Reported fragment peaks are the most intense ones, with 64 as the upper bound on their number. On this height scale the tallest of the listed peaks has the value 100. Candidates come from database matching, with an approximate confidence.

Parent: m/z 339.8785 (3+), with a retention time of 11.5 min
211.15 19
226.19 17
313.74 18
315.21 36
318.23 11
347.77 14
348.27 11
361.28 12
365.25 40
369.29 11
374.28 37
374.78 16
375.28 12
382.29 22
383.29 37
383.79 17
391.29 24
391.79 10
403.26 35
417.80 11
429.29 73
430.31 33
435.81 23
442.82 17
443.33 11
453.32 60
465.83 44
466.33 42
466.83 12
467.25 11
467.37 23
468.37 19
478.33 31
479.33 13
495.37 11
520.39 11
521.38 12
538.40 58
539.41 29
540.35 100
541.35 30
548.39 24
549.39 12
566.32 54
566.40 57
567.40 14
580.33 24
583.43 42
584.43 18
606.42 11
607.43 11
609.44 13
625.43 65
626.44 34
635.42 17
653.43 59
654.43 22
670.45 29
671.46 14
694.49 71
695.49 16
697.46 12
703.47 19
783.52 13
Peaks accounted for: {"365.25": "y3", "478.33": "y4", "606.42": "y5", "703.47": "y6", "465.83": "y8(2+)", "315.21": "b3", "540.35": "b5", "653.43": "b6", "391.29": "b7(2+)", "635.42": "b6-H2O", "479.33": "y4 isotope", "541.35": "b5 isotope", "654.43": "b6 isotope"}
Proposed peptide: SARPKLKAF
Confidence: very strong, 99%
Lower-ranked matches: -
Modifications: none | Calculated mass: 1016.6131 Da | Mass error: +0.6 ppm | Backbone bonds with an ion: 6 of 8 | Protein match: Glutathione S-transferase P (GSTP1, P09211) | Residues: 185-193 | Organism: Homo sapiens

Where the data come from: The sample comes from Homo sapiens. Conditions of this sample: material: neural retina; clinical group: healthy (no visual impairment). Enzyme: chymotrypsin. Spectra from timsTOF Pro 2. MS2 resolution: low (0.5 m/z tolerance).